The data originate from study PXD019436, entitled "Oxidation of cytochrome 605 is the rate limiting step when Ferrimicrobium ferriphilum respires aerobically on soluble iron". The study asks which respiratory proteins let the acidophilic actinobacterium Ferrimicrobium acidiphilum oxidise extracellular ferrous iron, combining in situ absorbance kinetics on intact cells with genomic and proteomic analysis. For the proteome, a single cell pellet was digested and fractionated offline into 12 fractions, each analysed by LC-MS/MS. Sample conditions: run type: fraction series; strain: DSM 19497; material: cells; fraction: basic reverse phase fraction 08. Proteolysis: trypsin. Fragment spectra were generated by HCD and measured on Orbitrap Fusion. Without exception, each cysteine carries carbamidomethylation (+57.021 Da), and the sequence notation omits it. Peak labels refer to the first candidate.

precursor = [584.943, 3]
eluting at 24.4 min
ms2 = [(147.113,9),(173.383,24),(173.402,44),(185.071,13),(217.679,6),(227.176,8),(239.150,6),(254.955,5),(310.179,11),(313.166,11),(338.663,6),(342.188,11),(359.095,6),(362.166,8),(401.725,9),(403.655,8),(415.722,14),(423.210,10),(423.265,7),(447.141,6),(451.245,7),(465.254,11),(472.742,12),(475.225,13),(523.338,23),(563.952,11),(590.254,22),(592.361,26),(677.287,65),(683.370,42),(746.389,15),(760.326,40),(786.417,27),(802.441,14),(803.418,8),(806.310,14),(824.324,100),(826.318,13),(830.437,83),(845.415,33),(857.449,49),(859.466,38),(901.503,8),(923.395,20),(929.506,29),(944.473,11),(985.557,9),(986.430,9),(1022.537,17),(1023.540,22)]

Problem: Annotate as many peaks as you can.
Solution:
475.225  y4
590.254  y5
677.287  y6
824.324  y7
923.395  y8
523.338  b5
683.370  b6
342.188  b6²⁺
830.437  b7
415.722  b7²⁺
929.506  b8
465.254  b8²⁺
760.326  y7-CH4SO
806.310  y7-H2O
239.150  b2-NH3
802.441  a7

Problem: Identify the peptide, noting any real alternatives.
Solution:
- VRPVACFVM[+15.9949]SDENGR (0.99)

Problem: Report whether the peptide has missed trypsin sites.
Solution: Zero.

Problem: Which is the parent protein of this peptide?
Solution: Inorganic pyrophosphatase (ppa, A0A0D8FST2), residues 75 to 89.

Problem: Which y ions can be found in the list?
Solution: y4, y5, y6, y7 and y8.